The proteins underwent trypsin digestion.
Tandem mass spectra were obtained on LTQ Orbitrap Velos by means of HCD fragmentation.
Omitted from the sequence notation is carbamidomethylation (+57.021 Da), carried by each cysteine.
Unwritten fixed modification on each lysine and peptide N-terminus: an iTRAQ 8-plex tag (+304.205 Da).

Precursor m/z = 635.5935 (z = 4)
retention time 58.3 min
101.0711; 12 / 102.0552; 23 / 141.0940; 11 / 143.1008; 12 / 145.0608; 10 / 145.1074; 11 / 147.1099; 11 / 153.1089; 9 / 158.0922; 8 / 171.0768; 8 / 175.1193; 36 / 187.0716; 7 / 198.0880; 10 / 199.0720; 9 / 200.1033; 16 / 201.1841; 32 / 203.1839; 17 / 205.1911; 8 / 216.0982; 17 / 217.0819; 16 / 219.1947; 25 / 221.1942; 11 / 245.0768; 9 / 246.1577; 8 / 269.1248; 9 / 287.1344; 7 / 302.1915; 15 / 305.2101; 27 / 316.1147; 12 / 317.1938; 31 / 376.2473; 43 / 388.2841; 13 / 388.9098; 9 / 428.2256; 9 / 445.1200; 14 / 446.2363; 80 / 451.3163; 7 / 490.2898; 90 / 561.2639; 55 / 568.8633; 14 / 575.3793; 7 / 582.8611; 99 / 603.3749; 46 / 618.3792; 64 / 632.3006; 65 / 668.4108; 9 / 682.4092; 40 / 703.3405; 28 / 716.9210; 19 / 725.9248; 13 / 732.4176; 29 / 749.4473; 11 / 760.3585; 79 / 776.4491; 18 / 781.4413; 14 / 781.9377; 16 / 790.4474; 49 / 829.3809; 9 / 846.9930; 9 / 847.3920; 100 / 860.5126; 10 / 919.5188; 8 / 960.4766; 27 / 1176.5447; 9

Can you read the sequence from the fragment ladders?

The neutral mass is 2538.345 Da for the 4+ precursor at m/z 635.5935.

Start at 19.018 (water plus a proton) and follow the y series from the C-terminus:
y1 175.1193: +156.1015 = R
y2 246.1577: +71.0384 = A
y3 317.1938: +71.0361 = A
y4 446.2363: +129.0425 = E
y5 561.2639: +115.0276 = D
y6 632.3006: +71.0367 = A
y7 703.3405: +71.0399 = A
y8 760.3585: +57.0180 = G
y9 847.3920: +87.0335 = S
y10 960.4766: +113.0846 = L/I
y12 1176.5447: +216.0681 = a mass that would fit D + T, or E + S
Taking the last y ion from MH+ leaves 1362.81 = an unresolved gap

b series from the N-terminal end, starting value H+ (1.007):
b1 376.2473: +375.2400 = A with the terminal +304.21
b2 490.2898: +114.0425 = N
b3 603.3749: +113.0851 = L/I
b4 732.4176: +129.0427 = E

b 732.4176 plus y 1176.5447 differs from the neutral mass plus two protons by 631.40 = an unresolved gap

Together the steps give ANLE(631.40 Da)(216.0681 Da)LSGAADEAAR, with each open stretch written as its mass. I and L are not distinguished.

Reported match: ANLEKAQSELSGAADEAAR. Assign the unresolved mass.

The gap of 631.40 is K(itraq8)AQ, calculated 631.396.
The gap of 216.0681 is SE, calculated 216.075.
Whole peptide: calculated 2538.350 Da, measured 2538.345.

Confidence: 0.99
Matched peaks: 101.07 is imm Q, 102.06 is imm E, 145.06 is internal-SG, 158.09 is y1-NH3, 175.12 is y1, 187.07 is internal-AD, 198.09 is internal-QS-H2O, 199.07 is internal-SE-H2O, 200.10 is internal-AQ, 216.10 is internal-QS, 217.08 is internal-SE, 245.08 is internal-DE, 246.16 is y2, 269.12 is internal-AQS-H2O, 287.13 is internal-AQS, 305.21 is cleaved tag, 316.11 is internal-ADE, 317.19 is y3, 376.25 is b1, 428.23 is y4-H2O, 446.24 is y4, 490.29 is b2, 561.26 is y5, 575.38 is a3, 582.86 is b5²⁺, 603.37 is b3, 618.38 is b6²⁺, 632.30 is y6, 682.41 is b7²⁺, 703.34 is y7, 716.92 is b8-H2O²⁺, 725.92 is b8²⁺, 732.42 is b4, 760.36 is y8, 781.44 is b9-H2O²⁺, 781.94 is b9-NH3²⁺, 790.45 is b9²⁺, 829.38 is y9-H2O, 846.99 is b10²⁺, 847.39 is y9, 960.48 is y10, 1176.54 is y12